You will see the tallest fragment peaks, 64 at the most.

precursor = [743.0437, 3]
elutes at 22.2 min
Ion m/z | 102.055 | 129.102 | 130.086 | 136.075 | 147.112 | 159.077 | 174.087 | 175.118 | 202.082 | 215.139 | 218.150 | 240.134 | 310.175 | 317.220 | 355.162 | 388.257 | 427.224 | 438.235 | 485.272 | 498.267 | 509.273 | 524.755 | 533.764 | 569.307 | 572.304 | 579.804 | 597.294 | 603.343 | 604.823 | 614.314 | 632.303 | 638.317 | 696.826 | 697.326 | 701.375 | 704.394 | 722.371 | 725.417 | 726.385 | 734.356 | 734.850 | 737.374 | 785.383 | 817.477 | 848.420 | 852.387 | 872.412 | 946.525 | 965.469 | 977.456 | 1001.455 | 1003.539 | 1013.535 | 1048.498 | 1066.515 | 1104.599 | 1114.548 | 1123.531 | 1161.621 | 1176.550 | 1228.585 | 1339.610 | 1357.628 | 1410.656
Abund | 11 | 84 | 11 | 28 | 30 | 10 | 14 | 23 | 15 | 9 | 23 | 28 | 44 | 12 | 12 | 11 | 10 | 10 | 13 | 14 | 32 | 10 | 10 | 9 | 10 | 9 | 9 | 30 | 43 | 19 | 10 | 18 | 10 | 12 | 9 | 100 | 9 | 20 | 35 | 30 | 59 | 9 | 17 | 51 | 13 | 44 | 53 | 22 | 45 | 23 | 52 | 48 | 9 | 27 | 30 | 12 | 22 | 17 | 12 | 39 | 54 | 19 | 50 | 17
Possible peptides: {"NSTTRYELTGTGEITNTAVAK": 0.99}
Chemical formula: C93H155N27O36
Calculated monoisotopic mass: 2226.1128 Da
Precursor error: -1.6 ppm
Bonds covered: 14 of 20
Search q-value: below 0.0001
Protein match: Outer membrane autotransporter barrel domain protein (Amuc_1537, B2ULH1)
Species: Akkermansia muciniphila
Neutral mass: 2226.109 Da
What each peak is: 147.112 (y1) | 218.150 (y2) | 317.220 (y3) | 388.257 (y4) | 603.343 (y6) | 704.394 (y7) | 817.477 (y8) | 946.525 (y9) | 1003.539 (y10) | 1104.599 (y11) | 1161.621 (y12) | 1013.535 (y19(2+)) | 202.082 (b2) | 852.387 (b7) | 965.469 (b8) | 1066.515 (b9) | 533.764 (b9(2+)) | 1123.531 (b10) | 1410.656 (b13) | 129.102 (y1-H2O) | 130.086 (y1-NH3) | 572.304 (y12-H2O(2+)) | 1048.498 (b9-H2O) | 524.755 (b9-H2O(2+)) | 632.303 (b12-H2O(2+)) | 696.826 (b13-H2O(2+)) | 697.326 (b13-NH3(2+)) | 174.087 (a2) | 737.374 (precursor-NH3(3+)) | 159.077 (internal-TG) | 215.139 (internal-LT) | 102.055 (imm(E)) | 136.075 (imm(Y))
Probable second peptide in the scan: KENLESFEAQYK (2+), giving 310.175 (y2) | 438.235 (y3) | 485.272 (b4) | 509.273 (y4) | 614.314 (b5) | 638.317 (y5) | 785.383 (y6) | 848.420 (b7) | 872.412 (y7) | 977.456 (b8) | 1001.455 (y8) | 1114.548 (y9) | 1176.550 (b10) | 1228.585 (y10) | 1339.610 (b11) | 1357.628 (y11)

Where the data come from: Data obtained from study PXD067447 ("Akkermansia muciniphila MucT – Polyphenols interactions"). Source species: Akkermansia muciniphila ATCC BAA-835. The sample: strain: MucT (ATCC BAA-835); material: cells; medium: basal medium; treatment: vehicle control; time: 21 h. Proteolysis was carried out with trypsin. Instrument = Orbitrap Exploris 480; fragmentation = HCD.